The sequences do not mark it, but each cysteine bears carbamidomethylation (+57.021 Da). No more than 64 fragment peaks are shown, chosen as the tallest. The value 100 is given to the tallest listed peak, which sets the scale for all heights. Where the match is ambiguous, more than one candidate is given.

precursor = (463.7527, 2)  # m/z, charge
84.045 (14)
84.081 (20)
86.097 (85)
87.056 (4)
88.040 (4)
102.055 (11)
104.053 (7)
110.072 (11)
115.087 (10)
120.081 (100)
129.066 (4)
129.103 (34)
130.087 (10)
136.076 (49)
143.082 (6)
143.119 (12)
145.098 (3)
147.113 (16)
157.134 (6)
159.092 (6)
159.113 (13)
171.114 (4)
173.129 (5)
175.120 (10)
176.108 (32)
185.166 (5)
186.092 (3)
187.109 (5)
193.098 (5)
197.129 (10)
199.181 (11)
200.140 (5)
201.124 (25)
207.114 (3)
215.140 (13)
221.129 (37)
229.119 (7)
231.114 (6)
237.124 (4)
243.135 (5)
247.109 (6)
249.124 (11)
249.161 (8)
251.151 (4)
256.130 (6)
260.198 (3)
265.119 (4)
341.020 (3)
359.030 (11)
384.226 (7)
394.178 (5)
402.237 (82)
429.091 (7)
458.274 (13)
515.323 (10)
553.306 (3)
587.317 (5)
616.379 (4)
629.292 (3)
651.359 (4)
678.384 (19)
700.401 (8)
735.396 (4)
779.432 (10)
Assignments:
* 84.081 = imm K-NH3
* 86.097 = imm L/I
* 120.081 = imm F
* 129.103 = y1-H2O
* 130.087 = y1-NH3
* 136.076 = imm Y
* 147.113 = y1
* 221.129 = a2
* 231.114 = b2-H2O
* 237.124 = internal TY-CO
* 247.109 = internal TY-H2O
* 249.124 = b2
* 249.161 = y5-H2O²⁺
* 256.130 = internal PGT
* 265.119 = internal TY
* 384.226 = y4-H2O
* 394.178 = b3-H2O
* 402.237 = y4
* 515.323 = y5
* 678.384 = y6
* 779.432 = y7
Candidate: FTYIPGTK (99%)
Modified residues: none
Molecular formula: C45H67N9O12
Monoisotopic mass: 925.4909 Da
Error: -0.1 ppm
Explained intensity: 61%
Cleavages seen: 5 of 7
Measured neutral mass: 925.491 Da
Residues whose order the peaks leave open: P5-T7

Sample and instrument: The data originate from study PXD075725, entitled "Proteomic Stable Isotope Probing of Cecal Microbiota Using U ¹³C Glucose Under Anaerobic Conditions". Sample details: organism: mouse cecal microbiota; treatment: 100% U-13C glucose labelling; medium: deoxygenated M9 medium with 0.3 g/L sodium thioglycolate; setting: anaerobic incubation. Digestion protease: trypsin. Instrument: Orbitrap Fusion Lumos; fragmentation: HCD.